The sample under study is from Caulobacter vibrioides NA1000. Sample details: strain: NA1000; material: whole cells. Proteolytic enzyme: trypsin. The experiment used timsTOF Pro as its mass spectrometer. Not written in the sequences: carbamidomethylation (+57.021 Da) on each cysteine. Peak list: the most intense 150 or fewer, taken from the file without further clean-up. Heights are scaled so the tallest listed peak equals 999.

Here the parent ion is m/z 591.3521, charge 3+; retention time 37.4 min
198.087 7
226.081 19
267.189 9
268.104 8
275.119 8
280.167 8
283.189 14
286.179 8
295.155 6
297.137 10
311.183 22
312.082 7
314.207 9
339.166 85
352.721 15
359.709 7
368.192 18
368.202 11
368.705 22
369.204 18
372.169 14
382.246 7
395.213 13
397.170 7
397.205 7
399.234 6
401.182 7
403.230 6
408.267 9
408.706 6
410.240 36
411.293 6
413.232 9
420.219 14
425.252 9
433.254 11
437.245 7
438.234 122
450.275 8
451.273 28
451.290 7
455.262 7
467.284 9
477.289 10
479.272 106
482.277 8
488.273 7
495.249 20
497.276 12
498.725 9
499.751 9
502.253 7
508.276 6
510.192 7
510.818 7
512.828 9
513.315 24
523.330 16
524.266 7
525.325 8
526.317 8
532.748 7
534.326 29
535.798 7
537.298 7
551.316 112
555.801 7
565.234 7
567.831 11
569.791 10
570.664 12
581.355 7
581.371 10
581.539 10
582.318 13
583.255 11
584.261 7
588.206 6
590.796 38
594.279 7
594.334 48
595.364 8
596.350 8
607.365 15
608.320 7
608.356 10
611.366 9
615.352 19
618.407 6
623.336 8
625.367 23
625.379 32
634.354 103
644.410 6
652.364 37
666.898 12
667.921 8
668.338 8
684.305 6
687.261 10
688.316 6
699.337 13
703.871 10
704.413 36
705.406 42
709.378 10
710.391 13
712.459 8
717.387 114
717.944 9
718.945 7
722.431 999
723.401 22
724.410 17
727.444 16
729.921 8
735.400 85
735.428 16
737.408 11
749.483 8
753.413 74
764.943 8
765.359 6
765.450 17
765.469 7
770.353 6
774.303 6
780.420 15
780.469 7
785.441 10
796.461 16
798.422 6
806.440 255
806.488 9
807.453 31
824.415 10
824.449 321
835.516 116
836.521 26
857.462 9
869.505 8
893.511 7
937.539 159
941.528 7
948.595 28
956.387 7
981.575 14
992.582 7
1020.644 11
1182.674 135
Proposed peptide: QD[Dehydrated]IVITTALIPGRPAPK
Confidence: 75%
Close rivals: QDIVIT[Dehydrated]TALIPGRPAPK [5%]
Protein match: NAD(P) transhydrogenase subunit alpha part 1 (CCNA_03414, A0A0H3CC88) | Location: 256-272
Marked peaks (best match):
625.38 → y6
722.43 → y7
835.52 → y8
948.60 → y9
611.37 → y12(2+)
226.08 → b2
339.17 → b3
438.23 → b4
551.32 → b5
652.36 → b6
753.41 → b7
824.45 → b8
937.54 → b9
764.94 → b15(2+)
608.36 → y6-17
705.41 → y7-17
765.47 → y15-17(2+)
420.22 → b4-18
634.35 → b6-18
735.40 → b7-18
806.44 → b8-18
198.09 → a2
410.24 → a4
311.18 → internal-PGR
314.21 → internal-VIT
479.27 → internal-PGRPA
836.52 → y8 isotope